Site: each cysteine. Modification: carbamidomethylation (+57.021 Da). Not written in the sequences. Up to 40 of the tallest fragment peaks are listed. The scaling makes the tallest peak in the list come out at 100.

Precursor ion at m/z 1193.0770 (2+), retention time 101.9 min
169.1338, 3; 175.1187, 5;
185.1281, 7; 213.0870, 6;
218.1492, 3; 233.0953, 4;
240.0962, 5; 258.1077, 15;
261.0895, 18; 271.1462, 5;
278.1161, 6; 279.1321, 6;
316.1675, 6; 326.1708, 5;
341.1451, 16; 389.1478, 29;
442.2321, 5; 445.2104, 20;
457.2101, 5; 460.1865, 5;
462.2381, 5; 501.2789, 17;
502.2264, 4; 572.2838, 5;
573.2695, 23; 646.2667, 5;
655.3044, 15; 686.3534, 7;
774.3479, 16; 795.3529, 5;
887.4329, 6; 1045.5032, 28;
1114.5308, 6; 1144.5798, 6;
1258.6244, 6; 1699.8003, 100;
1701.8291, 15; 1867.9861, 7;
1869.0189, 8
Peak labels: 185.13 [b2] | 213.09 [PD internal] | 233.10 [ME-CO internal] | 240.10 [EQ-H2O internal] | 258.11 [EQ internal] | 261.09 [ME internal] | 316.17 [b3] | 326.17 [IPD internal] | 341.15 [PDQ internal] | 389.15 [MEQ internal] | 445.21 [b4] | 572.28 [y4] | 573.27 [b5] | 655.30 [PDQTNV internal] | 686.35 [b6] | 774.35 [y6] | 887.43 [y7] | 1045.50 [y9] | 1144.58 [y10] | 1258.62 [y11] | 1699.80 [y15]
Suggested sequence: ALMEQIPDQTNVGTISDFMFK - 99%
Elemental formula: C105H165N25O34S2
Precursor error: +0.1 ppm
Explained intensity: 75%
Backbone bonds with an ion: 11 of 20
Species: Phaeocystis antarctica
Observed mass: 2384.139 Da

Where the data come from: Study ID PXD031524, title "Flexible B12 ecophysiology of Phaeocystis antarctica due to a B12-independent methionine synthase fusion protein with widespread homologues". In terms of species, the sample is from Phaeocystis antarctica. Protease for the digest: trypsin. Tandem mass spectra were obtained on Q Exactive.